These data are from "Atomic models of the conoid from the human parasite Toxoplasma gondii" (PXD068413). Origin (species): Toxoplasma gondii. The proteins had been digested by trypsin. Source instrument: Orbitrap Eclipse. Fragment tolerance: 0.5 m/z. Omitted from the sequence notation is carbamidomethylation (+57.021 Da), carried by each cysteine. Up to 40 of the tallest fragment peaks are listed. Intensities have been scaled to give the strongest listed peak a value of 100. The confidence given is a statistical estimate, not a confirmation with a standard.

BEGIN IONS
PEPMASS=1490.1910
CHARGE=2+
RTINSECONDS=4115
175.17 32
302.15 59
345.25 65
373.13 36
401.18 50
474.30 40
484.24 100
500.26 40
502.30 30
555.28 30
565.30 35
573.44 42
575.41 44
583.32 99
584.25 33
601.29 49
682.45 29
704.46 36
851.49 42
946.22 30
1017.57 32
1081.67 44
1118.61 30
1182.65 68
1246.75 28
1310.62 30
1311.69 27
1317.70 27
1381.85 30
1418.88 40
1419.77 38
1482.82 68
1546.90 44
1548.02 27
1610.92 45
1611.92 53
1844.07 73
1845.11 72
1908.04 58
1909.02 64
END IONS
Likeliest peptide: TVDEGVVEENPSLQTAQTTEM[Oxidation]ETEGLR (confidence 99%)
Modifications: oxidation on M21
Monoisotopic mass: 2978.3663 Da
Precursor mass error: +0.4 ppm
Backbone bonds with an ion: 15 of 26
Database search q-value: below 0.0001
Protein: Uncharacterized protein (TGME49_259630, S8GC95)
Organism: Toxoplasma gondii
Neutral mass: 2978.367 Da
Residues whose order the peaks leave open: T1-G5, V7-N10, P11-L13, T19-E20, G25-L26
Peak assignments:
175.17,y1
345.25,y3
474.30,y4
484.24,b5-H2O
502.30,b5
575.41,y5
583.32,b6-H2O
584.25,b6-H2O isotope
601.29,b6
682.45,b7-H2O
704.46,y6
851.49,y7
1081.67,y9
1182.65,y10
1310.62,y11
1311.69,y11 isotope
1381.85,y12
1482.82,y13
1610.92,y14
1611.92,y14 isotope
1908.04,y17
1909.02,y17 isotope